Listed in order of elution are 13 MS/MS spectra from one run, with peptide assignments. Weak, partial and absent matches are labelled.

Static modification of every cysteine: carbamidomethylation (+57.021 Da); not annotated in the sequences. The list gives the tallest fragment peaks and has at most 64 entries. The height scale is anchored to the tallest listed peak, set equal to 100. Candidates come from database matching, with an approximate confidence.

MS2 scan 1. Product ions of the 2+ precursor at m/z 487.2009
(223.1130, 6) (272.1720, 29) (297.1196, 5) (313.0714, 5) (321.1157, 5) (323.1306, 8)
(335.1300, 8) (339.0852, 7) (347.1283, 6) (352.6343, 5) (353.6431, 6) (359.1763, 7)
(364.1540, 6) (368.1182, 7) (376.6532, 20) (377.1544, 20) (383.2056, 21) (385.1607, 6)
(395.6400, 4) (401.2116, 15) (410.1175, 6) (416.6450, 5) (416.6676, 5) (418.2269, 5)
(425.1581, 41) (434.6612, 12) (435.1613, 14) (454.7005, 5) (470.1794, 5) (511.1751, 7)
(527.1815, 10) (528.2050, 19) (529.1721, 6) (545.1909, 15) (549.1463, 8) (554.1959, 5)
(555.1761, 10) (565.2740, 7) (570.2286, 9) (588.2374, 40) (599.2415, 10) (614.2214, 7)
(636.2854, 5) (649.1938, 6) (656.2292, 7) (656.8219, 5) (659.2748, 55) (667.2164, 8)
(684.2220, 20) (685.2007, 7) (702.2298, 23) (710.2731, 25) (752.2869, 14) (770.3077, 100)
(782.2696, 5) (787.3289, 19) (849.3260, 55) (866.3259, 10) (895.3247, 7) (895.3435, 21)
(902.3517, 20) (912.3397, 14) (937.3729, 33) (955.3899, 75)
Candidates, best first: {"ADQAYEPR with an aluminium ion in place of three protons (+23.958 Da) (unlocalised)": "highly likely"}
Interpreted peaks: {"y2": 272.17, "y3": 401.21, "y7": 902.35, "b3": 339.09, "b4": 410.12, "b6": 702.23, "y3-18": 383.21, "b5-18": 555.18, "b6-18": 684.22, "b6-17": 685.20}

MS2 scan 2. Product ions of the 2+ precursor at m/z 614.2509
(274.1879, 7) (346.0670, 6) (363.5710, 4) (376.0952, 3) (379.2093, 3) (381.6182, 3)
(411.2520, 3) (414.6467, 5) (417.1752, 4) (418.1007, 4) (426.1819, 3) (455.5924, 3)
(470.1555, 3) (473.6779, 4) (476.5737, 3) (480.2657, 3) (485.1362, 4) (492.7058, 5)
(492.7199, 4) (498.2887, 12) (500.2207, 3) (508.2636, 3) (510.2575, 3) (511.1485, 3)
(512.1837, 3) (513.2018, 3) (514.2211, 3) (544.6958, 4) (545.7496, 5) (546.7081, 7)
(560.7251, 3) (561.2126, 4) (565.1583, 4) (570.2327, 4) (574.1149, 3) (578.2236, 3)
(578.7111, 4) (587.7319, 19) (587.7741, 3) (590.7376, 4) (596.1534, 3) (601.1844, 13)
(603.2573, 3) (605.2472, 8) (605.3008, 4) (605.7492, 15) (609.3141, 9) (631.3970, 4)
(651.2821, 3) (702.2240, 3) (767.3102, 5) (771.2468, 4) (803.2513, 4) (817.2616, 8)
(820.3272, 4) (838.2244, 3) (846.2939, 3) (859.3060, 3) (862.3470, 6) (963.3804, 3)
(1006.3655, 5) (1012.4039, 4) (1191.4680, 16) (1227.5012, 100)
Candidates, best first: {"AEFNDESHVR, carrying an aluminium ion in place of three protons (+23.958 Da) at an undetermined site": "about even"}
Interpreted peaks: {"y2": 274.19, "y3": 411.25, "y8^2": 514.22, "b5": 601.18, "b7": 817.26, "y4-18": 480.27, "y5-18": 609.31, "y7-18": 862.35, "precursor-18^2": 605.25, "precursor-17^2": 605.75, "precursor": 1227.50}

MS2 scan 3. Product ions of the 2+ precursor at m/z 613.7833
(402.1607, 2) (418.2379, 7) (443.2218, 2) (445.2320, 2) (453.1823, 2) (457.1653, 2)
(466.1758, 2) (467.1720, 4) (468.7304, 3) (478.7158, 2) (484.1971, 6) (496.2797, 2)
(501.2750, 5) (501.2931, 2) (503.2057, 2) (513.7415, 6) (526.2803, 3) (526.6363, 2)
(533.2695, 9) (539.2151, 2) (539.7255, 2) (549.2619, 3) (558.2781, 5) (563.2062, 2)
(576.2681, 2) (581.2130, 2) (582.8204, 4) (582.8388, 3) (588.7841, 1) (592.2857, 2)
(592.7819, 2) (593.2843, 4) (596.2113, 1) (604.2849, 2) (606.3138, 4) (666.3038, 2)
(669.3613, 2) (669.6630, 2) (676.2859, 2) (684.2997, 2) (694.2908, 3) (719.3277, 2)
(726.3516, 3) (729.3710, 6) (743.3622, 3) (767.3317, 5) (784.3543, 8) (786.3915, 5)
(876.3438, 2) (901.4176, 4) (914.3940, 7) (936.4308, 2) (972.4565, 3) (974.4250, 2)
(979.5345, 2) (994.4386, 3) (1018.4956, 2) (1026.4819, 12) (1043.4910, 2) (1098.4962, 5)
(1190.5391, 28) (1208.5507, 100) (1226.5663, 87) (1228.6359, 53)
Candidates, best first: {"EALENLDKDR plus an aluminium ion in place of three protons (+23.958 Da), site not determined": "about even"}
Interpreted peaks: {"y3": 418.24, "y4": 533.27, "y8": 1026.48, "y8^2": 513.74, "y9^2": 549.26, "b4": 467.17, "b5": 581.21, "b6": 694.29, "y6-17": 743.36, "b5-18": 563.21, "b6-18": 676.29, "a6": 666.30}

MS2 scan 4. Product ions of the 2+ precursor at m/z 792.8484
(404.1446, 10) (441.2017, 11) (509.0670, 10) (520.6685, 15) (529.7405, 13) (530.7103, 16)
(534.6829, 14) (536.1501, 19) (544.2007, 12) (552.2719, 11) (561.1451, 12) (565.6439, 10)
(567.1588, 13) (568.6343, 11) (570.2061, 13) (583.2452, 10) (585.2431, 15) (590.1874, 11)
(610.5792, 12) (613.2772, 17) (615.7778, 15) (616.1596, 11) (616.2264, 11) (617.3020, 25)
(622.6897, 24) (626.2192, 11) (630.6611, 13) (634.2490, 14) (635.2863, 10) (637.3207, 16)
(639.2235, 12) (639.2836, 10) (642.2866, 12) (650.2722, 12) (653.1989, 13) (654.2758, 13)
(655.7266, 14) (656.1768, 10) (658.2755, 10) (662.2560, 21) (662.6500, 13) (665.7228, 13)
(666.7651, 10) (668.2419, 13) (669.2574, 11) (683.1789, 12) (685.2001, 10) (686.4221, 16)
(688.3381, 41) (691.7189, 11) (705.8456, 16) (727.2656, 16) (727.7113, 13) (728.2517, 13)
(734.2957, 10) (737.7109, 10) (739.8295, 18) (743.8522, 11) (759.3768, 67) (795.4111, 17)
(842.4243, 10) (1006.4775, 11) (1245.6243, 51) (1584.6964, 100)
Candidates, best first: {"ASYEEM(ox)VAAQENAR": "more likely than not"}
Interpreted peaks: {"y5": 617.30, "y6": 688.34, "y7": 759.38, "b6": 727.27, "precursor": 1584.70}

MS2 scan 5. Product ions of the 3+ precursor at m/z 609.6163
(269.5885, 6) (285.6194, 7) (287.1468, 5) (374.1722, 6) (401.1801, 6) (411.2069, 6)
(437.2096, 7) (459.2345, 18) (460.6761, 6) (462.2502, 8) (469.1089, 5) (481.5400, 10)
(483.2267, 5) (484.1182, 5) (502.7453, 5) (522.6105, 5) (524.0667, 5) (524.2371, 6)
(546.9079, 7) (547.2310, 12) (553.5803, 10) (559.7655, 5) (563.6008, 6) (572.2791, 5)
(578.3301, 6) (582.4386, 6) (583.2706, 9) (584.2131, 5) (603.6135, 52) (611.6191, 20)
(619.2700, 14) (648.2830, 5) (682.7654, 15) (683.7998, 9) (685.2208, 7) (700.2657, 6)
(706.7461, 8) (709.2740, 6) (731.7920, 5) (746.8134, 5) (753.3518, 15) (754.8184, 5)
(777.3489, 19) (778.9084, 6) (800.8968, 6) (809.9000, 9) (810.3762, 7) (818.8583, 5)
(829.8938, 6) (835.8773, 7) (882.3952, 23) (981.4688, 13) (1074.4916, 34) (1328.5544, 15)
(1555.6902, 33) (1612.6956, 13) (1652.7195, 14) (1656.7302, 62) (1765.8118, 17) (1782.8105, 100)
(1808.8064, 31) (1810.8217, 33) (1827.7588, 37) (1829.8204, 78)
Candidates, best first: unidentified

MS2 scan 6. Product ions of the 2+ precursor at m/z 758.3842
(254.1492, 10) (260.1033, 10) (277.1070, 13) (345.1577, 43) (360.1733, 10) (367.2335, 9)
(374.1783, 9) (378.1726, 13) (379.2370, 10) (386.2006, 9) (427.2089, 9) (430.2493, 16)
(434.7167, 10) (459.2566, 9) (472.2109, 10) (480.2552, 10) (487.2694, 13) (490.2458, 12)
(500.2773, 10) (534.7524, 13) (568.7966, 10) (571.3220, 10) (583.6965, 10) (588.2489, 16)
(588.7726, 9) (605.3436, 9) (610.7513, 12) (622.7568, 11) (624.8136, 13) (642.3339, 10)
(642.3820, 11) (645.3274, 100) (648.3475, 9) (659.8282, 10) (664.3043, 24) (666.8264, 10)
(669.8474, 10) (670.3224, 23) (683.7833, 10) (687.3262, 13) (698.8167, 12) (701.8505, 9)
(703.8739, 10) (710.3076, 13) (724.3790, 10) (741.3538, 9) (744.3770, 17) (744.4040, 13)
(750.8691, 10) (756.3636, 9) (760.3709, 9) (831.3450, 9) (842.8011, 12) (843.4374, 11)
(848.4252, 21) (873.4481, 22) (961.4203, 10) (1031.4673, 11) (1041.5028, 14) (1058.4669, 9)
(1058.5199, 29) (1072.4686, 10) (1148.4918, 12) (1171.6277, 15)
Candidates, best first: {"IACIGQEVGVQDAR": "highly likely"}
Interpreted peaks: {"y6": 645.33, "y7": 744.40, "y8": 873.45, "y10": 1058.52, "y11": 1171.63, "y13^2": 701.85, "b3": 345.16, "y4-17": 472.21, "y10-17": 1041.50}

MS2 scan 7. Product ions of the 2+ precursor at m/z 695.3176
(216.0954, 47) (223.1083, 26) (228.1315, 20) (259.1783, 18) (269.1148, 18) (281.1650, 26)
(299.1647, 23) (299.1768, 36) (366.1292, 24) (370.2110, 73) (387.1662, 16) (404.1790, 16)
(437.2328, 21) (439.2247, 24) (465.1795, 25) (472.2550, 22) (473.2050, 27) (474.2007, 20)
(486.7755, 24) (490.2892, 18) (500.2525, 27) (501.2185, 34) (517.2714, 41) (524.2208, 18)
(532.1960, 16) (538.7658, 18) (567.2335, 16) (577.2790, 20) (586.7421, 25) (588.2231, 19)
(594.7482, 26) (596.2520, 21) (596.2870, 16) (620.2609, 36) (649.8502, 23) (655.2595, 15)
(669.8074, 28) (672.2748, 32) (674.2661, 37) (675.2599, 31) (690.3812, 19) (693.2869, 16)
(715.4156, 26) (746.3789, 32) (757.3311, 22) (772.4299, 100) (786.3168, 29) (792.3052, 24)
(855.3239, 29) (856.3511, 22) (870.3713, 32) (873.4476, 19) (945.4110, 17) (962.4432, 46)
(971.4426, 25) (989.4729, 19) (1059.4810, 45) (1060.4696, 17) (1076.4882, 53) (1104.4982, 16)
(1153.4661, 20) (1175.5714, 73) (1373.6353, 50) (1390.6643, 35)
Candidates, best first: {"AINAFSNSTTNSY": "almost certain"}
Interpreted peaks: {"y2": 269.11, "y6": 672.27, "y7": 786.32, "b3": 299.18, "b4": 370.21, "b5": 517.27, "y3-17": 366.13, "y5-18": 567.23, "y6-17": 655.26, "b3-18": 281.17, "b5-17": 500.25, "b10-18": 989.47, "b11-17": 1104.50, "internal NSTT": 404.18}

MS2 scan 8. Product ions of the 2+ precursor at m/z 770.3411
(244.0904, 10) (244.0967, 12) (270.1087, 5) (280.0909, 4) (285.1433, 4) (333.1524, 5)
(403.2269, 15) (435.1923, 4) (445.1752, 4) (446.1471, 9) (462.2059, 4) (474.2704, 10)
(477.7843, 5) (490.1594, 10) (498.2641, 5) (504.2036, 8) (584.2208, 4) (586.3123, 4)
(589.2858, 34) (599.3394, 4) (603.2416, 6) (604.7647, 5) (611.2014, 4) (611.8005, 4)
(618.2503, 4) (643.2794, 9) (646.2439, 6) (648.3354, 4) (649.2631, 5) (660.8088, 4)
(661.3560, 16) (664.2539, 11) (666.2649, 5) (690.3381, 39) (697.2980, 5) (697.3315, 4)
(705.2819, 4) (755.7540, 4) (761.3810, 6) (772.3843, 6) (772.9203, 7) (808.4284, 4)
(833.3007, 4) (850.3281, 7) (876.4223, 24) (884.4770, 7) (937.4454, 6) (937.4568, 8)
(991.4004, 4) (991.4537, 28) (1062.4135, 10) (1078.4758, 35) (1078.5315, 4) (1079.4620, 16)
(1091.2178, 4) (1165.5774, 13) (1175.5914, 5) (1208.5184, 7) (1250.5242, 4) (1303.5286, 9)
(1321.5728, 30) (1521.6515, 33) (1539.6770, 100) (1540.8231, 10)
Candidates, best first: {"FANESDWTDALDR": "almost certain"}
Interpreted peaks: {"y3": 403.23, "y4": 474.27, "y5": 589.29, "y6": 690.34, "y7": 876.42, "y8": 991.45, "y9": 1078.48, "y11": 1321.57, "b3": 333.15, "b4": 462.21, "b6": 664.25, "b7": 850.33, "b11": 1250.52, "y11-18": 1303.53, "b4-17": 445.18, "b6-18": 646.24, "b7-17": 833.30, "internal NESD": 446.15}

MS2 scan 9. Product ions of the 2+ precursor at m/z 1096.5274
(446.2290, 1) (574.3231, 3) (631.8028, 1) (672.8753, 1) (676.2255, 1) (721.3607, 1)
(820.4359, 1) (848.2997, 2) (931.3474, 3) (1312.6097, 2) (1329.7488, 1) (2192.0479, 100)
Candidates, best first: {"N(-nh3)GAYDGDATTPALAAVFKPSDK": "less likely"}
Interpreted peaks: {"y4": 446.23, "y5": 574.32, "y13^2": 672.88, "b7": 676.23, "b9": 848.30, "b10-18": 931.35}

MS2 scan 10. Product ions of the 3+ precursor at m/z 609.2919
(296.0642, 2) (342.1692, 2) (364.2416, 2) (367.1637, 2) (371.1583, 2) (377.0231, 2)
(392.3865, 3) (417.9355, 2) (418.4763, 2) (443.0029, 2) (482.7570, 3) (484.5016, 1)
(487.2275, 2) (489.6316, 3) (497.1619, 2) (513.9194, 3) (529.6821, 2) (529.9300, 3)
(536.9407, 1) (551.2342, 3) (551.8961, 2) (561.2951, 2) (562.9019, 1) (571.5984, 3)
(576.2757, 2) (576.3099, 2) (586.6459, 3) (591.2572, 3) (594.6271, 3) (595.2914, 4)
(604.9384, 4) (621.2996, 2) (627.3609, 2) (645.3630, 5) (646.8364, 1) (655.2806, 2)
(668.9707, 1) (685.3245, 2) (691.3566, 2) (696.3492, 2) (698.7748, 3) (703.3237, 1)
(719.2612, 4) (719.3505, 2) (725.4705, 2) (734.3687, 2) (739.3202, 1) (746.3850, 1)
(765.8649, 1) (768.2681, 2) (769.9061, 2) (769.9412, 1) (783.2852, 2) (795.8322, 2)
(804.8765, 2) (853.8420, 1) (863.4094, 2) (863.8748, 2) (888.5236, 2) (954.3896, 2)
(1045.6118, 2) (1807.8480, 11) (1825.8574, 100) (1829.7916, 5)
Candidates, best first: {"TGETGDAIAVLDQAGTLR plus a calcium ion in place of two protons (+37.947 Da), site not determined": "about even"}
Interpreted peaks: {"y6": 645.36, "y14^2": 719.35, "b8": 783.29, "y6-18": 627.36, "b4-18": 371.16, "precursor": 1825.86}

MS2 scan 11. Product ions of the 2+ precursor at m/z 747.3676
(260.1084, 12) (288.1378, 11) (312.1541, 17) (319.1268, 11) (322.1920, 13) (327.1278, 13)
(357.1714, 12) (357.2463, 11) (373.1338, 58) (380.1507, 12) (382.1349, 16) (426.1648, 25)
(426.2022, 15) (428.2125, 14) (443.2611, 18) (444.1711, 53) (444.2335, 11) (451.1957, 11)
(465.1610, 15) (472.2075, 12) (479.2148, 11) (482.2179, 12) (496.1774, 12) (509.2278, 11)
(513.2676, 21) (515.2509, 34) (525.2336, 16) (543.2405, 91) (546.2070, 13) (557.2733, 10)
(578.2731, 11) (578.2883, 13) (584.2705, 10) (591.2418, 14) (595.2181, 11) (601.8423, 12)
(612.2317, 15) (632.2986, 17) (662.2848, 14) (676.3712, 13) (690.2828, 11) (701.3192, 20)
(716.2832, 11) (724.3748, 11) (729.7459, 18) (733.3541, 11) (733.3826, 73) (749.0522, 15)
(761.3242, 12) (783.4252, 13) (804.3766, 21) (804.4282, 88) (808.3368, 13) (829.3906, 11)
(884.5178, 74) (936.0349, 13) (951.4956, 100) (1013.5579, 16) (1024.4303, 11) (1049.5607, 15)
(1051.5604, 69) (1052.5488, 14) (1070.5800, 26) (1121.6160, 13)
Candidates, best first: {"ADADAVFAGADMIVK": "highly likely"}
Interpreted peaks: {"y6": 676.37, "y7": 733.38, "y8": 804.43, "y9": 951.50, "y11": 1121.62, "b4": 373.13, "b5": 444.17, "b6": 543.24, "b5-18": 426.16, "b6-18": 525.23}

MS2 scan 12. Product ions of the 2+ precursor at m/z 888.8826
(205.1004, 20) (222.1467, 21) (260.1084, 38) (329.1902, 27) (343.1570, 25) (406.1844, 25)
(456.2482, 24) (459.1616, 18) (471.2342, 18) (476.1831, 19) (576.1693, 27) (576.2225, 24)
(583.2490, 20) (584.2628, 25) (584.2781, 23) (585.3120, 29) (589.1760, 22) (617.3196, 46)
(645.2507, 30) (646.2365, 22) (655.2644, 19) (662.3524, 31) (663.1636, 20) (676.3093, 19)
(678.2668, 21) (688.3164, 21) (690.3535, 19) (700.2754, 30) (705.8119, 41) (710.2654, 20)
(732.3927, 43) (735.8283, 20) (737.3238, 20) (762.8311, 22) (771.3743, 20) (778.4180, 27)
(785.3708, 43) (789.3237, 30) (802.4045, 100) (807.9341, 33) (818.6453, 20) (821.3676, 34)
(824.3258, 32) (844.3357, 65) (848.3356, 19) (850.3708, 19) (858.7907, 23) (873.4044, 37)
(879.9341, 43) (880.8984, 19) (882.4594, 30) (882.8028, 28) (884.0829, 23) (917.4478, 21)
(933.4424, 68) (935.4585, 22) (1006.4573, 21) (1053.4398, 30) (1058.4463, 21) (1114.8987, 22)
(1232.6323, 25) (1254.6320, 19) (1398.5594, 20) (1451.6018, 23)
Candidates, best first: {"LNLDQFAMGSSNETSY": "less likely"}
Interpreted peaks: {"y6": 700.28, "y8": 844.34, "b4": 456.25, "b7": 802.40, "b8": 933.44, "b7-17": 785.37}

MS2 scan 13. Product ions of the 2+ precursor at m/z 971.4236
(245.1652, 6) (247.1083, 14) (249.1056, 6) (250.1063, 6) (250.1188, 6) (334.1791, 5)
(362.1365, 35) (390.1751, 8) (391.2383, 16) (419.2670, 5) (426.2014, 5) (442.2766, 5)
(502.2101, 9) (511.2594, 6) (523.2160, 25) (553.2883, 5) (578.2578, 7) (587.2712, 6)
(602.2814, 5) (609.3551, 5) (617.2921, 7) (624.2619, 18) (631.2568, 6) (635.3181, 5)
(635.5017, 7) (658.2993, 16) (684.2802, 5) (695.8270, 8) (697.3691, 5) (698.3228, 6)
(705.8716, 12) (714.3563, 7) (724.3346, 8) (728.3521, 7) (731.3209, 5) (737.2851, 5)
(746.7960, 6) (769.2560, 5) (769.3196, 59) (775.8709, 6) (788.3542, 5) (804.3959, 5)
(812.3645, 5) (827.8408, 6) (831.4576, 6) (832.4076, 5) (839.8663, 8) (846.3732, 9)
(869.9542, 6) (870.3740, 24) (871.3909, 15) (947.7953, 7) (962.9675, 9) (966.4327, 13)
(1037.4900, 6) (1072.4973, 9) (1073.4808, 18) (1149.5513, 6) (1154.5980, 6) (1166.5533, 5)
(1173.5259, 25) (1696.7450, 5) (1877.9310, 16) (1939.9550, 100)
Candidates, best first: {"VDSAVEEGGEVTPFYDPM": "about even"}
Interpreted peaks: {"y2": 247.11, "y3": 362.14, "y6": 769.32, "y7": 870.37, "b11": 1072.50, "b12": 1173.53, "internal PFYD": 523.22}

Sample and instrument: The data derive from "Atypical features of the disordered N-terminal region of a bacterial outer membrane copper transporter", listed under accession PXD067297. Sample origin: Caulobacter vibrioides NA1000. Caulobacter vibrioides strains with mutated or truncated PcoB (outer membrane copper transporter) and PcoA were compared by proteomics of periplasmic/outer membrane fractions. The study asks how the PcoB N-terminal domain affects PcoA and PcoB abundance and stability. Sample conditions: strain: NA1000; medium: PYE. The peptides come from proteins digested with trypsin. Recorded on timsTOF Pro.